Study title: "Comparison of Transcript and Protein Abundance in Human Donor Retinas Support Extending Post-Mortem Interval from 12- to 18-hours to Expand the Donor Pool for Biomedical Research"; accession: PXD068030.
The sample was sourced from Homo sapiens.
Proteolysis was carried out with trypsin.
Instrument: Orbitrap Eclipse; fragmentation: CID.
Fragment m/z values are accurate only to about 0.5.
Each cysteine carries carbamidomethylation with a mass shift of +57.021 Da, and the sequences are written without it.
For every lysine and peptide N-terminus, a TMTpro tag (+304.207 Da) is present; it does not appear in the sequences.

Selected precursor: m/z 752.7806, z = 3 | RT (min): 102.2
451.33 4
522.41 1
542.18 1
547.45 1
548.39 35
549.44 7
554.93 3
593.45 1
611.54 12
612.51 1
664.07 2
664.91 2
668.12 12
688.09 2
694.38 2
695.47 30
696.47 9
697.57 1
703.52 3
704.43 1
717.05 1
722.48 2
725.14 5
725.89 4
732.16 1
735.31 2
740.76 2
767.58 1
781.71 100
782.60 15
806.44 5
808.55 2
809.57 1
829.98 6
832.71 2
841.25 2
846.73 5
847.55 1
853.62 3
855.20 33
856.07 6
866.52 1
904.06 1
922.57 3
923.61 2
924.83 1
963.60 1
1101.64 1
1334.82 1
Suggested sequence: DLAVYNQLLNIFPK, probability 99%
PTMs: only the fixed ones
Theoretical neutral mass: 2255.3175 Da
Bonds covered: 8 of 13
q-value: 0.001
Source protein: Evolutionarily conserved signaling intermediate in Toll pathway, mitochondrial (ECSIT, Q9BQ95)
Taxon: Homo sapiens
Order not shown by the fragments: D1-V4, Y5-Q7
Fragment assignments: y1 (451.33) | y2 (548.39) | y2 isotope (549.44) | b7^2+ (554.93) | b8^2+ (611.54) | b9^2+ (668.12) | y3 (695.47) | y3 isotope (696.47) | b4 (703.52) | b4 isotope (704.43) | b10^2+ (725.14) | b11^2+ (781.71) | y4 (808.55) | y4 isotope (809.57) | y12-H2O^2+ (853.62) | b12^2+ (855.20) | y5 (922.57) | y5 isotope (923.61) | b9 (1334.82)